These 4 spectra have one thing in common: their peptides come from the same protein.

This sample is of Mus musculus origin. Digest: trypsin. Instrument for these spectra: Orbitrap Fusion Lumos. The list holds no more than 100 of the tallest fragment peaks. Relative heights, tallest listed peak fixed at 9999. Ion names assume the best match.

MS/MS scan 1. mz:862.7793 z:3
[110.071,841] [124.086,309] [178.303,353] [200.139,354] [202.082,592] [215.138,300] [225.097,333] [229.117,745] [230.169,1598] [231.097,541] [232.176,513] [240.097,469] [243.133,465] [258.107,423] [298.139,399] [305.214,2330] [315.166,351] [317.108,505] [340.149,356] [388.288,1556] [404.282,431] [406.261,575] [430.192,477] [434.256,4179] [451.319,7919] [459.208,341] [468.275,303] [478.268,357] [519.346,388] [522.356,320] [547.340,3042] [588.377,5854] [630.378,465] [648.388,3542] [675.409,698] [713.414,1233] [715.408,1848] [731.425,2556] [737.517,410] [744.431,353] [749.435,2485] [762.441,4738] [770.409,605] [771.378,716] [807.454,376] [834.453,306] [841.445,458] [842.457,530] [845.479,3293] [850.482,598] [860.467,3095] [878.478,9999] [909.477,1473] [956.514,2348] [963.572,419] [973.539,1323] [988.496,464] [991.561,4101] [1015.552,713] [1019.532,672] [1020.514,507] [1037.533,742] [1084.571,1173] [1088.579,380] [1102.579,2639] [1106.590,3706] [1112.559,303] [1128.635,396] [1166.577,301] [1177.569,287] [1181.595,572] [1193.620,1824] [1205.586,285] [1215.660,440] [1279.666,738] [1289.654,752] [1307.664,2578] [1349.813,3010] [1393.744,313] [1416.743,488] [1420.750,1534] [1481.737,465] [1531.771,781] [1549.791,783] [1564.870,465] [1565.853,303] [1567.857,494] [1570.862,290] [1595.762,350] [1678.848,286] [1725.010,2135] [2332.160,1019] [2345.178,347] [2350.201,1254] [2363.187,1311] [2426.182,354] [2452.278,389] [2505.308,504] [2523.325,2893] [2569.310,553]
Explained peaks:
451.319  y1 +K(+304.21)
588.377  y2 +H
675.409  y3 +S
762.441  y4 +S
909.477  y5 +M(+15.99)
1037.533  y6 +Q
1166.577  y7 +E
1279.666  y8 +I
1595.762  y11 +DSN
434.256  b1 +(+304.21)-E
547.340  b2 +L
648.388  b3 +T
749.435  b4 +T
878.478  b5 +E
991.561  b6 +I
1106.590  b7 +D
1193.620  b8 +S
1307.664  b9 +N
1420.750  b10 +I
1549.791  b11 +E
744.431  y4-H2O
845.479  y5-CH4SO
973.539  y6-CH4SO
1019.532  y6-H2O
1102.579  y7-CH4SO
1215.660  y8-CH4SO
1416.743  y10-CH4SO
630.378  b3-H2O
731.425  b4-H2O
860.467  b5-H2O
1088.579  b7-H2O
1289.654  b9-H2O
1531.771  b11-H2O
406.261  a1
519.346  a2
850.482  a5
963.572  a6
841.445  p-CH4SO+++
202.082  int SN
215.138  int LT
225.097  int SH
229.117  int ID
231.097  int TE
240.097  int EQ-H2O
243.133  int EI
258.107  int EQ
315.166  int SNI
317.108  int DSN
430.192  int IDSN
459.208  int TEID
110.071  immonium H
305.214  intact tag
Peptide matches:
1. (+304.21)-ELTTEIDSNIEQM(+15.99)SSHK(+304.21) [0.99]

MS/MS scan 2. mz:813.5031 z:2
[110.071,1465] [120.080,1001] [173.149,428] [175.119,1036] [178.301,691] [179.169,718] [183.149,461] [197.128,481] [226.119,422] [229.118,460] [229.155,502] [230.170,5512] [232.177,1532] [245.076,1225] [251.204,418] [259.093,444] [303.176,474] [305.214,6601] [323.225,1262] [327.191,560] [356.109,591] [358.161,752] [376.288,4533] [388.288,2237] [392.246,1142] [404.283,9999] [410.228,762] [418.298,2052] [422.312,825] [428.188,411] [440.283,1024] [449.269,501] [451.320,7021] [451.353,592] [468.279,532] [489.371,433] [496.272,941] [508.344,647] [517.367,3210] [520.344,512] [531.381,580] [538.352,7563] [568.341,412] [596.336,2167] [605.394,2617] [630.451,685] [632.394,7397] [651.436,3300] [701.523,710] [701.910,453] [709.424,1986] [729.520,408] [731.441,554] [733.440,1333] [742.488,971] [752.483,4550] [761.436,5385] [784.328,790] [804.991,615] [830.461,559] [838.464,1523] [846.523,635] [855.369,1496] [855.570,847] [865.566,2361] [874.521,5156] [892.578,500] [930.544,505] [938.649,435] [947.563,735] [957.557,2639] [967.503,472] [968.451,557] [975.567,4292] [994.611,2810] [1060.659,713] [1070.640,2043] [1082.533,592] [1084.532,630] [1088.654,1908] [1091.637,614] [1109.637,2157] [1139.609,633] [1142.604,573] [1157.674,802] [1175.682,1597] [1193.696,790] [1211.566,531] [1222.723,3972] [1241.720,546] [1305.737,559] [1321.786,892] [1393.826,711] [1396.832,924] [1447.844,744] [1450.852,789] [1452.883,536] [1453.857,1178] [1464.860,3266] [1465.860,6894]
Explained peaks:
451.320  y1 +K(+304.21)
538.352  y2 +S
651.436  y3 +L
752.483  y4 +T
865.566  y5 +L
994.611  y6 +E
1109.637  y7 +D
1222.723  y8 +L
404.283  b1 +(+304.21)-V
517.367  b2 +L
632.394  b3 +D
761.436  b4 +E
874.521  b5 +L
975.567  b6 +T
1088.654  b7 +L
1175.682  b8 +S
520.344  y2-H2O
1091.637  y7-H2O
957.557  b6-H2O
1070.640  b7-H2O
1157.674  b8-H2O
376.288  a1
489.371  a2
733.440  a4
846.523  a5
1060.659  a7
804.991  p-NH3++
229.118  int LD
245.076  int DE
358.161  int LDE
305.214  intact tag
Peptide matches:
1. (+304.21)-VLDELTLSK(+304.21) [0.99]

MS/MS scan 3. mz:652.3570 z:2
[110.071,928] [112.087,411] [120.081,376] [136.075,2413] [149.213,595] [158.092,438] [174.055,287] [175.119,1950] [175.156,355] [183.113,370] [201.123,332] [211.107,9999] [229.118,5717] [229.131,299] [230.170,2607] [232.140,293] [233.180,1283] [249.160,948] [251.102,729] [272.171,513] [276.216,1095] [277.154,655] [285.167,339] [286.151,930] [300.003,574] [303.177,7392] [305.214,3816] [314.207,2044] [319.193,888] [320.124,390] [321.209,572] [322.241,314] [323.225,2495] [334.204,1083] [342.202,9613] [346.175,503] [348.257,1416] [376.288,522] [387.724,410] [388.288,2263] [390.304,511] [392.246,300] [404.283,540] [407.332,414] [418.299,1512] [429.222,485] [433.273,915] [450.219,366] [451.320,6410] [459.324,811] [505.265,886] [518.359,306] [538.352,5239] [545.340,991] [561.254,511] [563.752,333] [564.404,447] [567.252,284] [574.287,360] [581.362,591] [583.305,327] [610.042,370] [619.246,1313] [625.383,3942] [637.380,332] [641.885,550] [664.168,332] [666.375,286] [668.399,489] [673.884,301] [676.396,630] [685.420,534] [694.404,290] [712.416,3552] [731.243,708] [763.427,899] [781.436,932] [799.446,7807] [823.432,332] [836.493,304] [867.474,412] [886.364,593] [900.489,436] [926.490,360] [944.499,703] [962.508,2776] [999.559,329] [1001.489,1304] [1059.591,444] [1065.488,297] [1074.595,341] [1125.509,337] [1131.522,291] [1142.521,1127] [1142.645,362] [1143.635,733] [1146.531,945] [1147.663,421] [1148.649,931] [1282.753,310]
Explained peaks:
451.320  y1 +K(+304.21)
538.352  y2 +S
625.383  y3 +S
712.416  y4 +S
799.446  y5 +S
962.508  y6 +Y
229.118  b2 +(+42.01)-SV
342.202  b3 +L
505.265  b4 +Y
694.404  y4-H2O
781.436  y5-H2O
944.499  y6-H2O
211.107  b2-H2O
574.287  b5-H2O
201.123  a2
314.207  a3
249.160  int LY-CO
251.102  int YS
277.154  int LY
136.075  immonium Y
305.214  intact tag
Peptide matches:
1. (+42.01)-SVLYSSSSK(+304.21) [0.99]

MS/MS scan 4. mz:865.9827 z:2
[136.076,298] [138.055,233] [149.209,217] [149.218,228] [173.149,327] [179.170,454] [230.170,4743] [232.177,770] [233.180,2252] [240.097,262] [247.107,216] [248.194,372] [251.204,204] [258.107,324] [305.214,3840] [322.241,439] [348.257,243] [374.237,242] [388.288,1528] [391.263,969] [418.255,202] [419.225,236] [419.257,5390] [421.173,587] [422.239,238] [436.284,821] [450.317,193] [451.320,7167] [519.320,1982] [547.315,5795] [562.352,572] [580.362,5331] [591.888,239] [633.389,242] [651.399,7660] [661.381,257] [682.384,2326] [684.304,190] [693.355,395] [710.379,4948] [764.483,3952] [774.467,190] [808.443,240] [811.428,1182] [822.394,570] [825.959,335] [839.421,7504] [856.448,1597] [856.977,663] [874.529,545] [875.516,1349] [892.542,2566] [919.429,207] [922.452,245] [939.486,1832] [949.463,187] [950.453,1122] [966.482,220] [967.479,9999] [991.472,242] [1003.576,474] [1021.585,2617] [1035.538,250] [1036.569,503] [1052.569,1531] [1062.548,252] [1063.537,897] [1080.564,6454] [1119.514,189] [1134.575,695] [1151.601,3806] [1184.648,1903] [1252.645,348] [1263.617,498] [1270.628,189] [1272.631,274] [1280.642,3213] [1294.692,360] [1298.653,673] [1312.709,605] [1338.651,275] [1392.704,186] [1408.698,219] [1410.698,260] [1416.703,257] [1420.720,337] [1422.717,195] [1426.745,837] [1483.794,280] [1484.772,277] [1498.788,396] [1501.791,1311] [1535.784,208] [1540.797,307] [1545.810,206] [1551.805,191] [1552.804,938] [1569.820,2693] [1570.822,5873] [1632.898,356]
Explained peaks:
451.320  y1 +K(+304.21)
580.362  y2 +E
651.399  y3 +A
764.483  y4 +L
892.542  y5 +Q
1021.585  y6 +E
1184.648  y7 +Y
1312.709  y8 +Q
419.257  b1 +(+304.21)-N
547.315  b2 +Q
710.379  b3 +Y
839.421  b4 +E
967.479  b5 +Q
1080.564  b6 +L
1151.601  b7 +A
1280.642  b8 +E
562.352  y2-H2O
633.389  y3-H2O
874.529  y5-H2O
875.516  y5-NH3
1003.576  y6-H2O
1294.692  y8-H2O
693.355  b3-NH3
822.394  b4-NH3
949.463  b5-H2O
950.453  b5-NH3
1062.548  b6-H2O
1063.537  b6-NH3
1134.575  b7-NH3
1263.617  b8-NH3
391.263  a1
519.320  a2
682.384  a3
811.428  a4
939.486  a5
1052.569  a6
1252.645  a8
856.977  p-H2O++
240.097  int EQ-H2O
258.107  int EQ
421.173  int QYE
136.076  immonium Y
305.214  intact tag
Peptide matches:
1. (+304.21)-NQYEQLAEK(+304.21) [0.99]

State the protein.
Keratin, type I cytoskeletal 10 (Krt10, P02535).

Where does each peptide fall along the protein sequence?
SVLYSSSSK (2-10), VLDELTLSK (256-264), NQYEQLAEK (321-329), ELTTEIDSNIEQMSSHK (344-360).

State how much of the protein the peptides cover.
Coverage = 44/570 residues = 8%.